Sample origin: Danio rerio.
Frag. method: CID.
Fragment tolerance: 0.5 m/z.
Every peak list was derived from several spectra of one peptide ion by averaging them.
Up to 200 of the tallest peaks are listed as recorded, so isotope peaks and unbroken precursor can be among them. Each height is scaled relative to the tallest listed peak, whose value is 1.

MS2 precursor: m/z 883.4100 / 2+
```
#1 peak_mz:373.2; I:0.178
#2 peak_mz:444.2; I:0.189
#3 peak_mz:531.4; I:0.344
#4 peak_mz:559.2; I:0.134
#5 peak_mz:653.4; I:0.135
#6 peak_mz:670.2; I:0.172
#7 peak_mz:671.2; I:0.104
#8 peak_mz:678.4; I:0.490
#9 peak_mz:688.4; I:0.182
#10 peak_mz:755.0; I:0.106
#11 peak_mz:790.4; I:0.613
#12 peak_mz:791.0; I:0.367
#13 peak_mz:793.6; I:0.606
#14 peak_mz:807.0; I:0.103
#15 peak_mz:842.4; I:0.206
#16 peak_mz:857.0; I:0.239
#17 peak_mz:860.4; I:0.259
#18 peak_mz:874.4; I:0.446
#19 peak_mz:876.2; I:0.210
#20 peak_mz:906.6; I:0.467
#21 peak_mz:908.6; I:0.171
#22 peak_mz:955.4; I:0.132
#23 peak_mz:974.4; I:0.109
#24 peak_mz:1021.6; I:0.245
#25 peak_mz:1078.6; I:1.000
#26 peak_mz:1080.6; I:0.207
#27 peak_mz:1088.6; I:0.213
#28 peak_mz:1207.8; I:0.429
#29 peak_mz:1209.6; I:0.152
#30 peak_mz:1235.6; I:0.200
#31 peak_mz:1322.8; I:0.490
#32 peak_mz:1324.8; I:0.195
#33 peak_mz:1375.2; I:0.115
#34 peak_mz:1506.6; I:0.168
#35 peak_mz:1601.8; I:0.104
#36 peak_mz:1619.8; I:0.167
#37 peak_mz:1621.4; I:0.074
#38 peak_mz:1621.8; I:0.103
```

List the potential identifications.
ADAGEDEGDLDFSALLK 0.99

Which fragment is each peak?
- 1078.6: y10
- 790.4: y15 2+
- 793.6: y7
- 1322.8: y12
- 678.4: y6
- 906.6: y8
- 874.4: precursor-H2O 2+
- 1207.8: y11
- 531.4: y5
- 860.4: b9
- 1021.6: y9
- 1088.6: b11
- 842.4: b9-H2O
- 1235.6: b12
- 444.2: b5
- 688.4: b7
- 373.2: y3
- 670.2: b7-H2O
- 1506.6: b15
- 1619.8: b16
- 559.2: b6
- 955.4: b10-H2O
- 755.0: y14 2+
- 1601.8: b16-H2O

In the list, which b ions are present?
b5, b6, b7, b9, b11, b12, b15 and b16.

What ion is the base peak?
It is y10 at m/z 1078.6: the last 10 residues (GDLDFSALLK), charge 1+.

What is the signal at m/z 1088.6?
It is b11 at m/z 1088.6: the first 11 residues (ADAGEDEGDLD), charge 1+.

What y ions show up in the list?
y3, y5, y6, y7, y8, y9, y10, y11, y12, y14 and y15.